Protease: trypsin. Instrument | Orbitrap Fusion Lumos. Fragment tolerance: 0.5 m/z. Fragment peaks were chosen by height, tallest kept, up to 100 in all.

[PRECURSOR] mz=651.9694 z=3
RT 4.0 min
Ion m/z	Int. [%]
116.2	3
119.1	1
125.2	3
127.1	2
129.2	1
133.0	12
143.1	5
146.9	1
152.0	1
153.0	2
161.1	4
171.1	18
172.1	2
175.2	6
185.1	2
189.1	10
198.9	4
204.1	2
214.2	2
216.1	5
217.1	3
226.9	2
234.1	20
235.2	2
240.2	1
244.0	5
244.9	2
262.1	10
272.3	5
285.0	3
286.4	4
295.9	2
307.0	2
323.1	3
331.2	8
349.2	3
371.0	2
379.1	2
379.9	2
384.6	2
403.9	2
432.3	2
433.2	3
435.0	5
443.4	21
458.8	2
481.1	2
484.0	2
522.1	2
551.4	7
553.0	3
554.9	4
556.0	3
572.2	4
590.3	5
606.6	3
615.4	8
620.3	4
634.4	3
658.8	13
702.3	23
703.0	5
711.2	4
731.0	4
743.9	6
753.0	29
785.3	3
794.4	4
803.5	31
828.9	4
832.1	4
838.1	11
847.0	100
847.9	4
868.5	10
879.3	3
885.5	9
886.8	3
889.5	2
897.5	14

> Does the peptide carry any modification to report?
Yes. Modification list: carbamidomethylation on C1.

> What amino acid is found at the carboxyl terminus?
Arginine, written R.

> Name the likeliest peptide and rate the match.
#1 C(+57.02)TSTTSSQSEPSEQLRR (secure, 99%)

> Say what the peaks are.
847.0 = y15++, 803.5 = y14++, 753.0 = y13++, 702.3 = y12++, 443.4 = y7++, 234.1 = a2+, 897.5 = y16++, 658.8 = y11++, 133.0 = a1+, 838.1 = y15-H2O++, 868.5 = y7-NH3+, 262.1 = b2+, 885.5 = y7+, 331.2 = y2+, 615.4 = y10++, 175.2 = y1+, 349.2 = b3+

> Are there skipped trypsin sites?
1, C-terminal to R16.